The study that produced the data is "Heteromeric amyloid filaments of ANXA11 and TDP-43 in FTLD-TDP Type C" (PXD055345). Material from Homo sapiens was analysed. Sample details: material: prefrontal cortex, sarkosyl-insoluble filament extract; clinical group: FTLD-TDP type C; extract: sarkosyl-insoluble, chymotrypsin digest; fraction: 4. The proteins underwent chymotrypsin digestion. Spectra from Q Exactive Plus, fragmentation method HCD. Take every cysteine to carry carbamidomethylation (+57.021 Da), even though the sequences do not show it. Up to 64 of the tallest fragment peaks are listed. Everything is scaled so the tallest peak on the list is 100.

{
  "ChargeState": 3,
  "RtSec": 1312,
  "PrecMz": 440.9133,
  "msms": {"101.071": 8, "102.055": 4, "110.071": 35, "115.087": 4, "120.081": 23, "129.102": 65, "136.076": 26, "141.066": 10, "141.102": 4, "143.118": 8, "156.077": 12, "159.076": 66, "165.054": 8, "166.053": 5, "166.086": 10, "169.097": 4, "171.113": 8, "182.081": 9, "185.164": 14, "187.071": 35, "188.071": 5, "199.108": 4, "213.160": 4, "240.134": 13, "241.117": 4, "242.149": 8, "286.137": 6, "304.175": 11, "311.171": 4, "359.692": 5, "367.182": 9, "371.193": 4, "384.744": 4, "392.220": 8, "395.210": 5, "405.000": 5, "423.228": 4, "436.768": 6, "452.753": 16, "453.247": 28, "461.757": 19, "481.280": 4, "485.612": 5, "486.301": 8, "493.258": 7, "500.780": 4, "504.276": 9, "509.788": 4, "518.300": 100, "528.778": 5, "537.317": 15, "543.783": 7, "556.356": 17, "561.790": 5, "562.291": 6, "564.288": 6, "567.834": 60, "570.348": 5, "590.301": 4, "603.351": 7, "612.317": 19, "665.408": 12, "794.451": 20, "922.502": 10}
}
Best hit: DAVLQEKAKRY
Probability: 99%
Modifications: none; Chemical formula: C58H97N17O18; Theoretical neutral mass: 1319.7197 Da; Share of listed intensity explained: 57%; Backbone bonds with an ion: 8 of 10; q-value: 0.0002; Neutral mass: 1319.718 Da; Residues whose order the peaks leave open: A8-R10
Assignments: imm(Q) 101.071 | imm(E) 102.055 | imm(Y) 136.076 | AV-CO internal 143.118 | a2 159.076 | AV internal 171.113 | y1 182.081 | VL-CO internal 185.164 | b2 187.071 | VL internal 213.160 | LQ internal 242.149 | b3 286.137 | LQE internal 371.193 | y7-H2O++ 452.753 | y7-NH3++ 453.247 | y7++ 461.757 | y8-NH3++ 509.788 | y8++ 518.300 | y4 537.317 | y9++ 567.834 | y10++ 603.351 | y5 665.408 | y6 794.451 | y7 922.502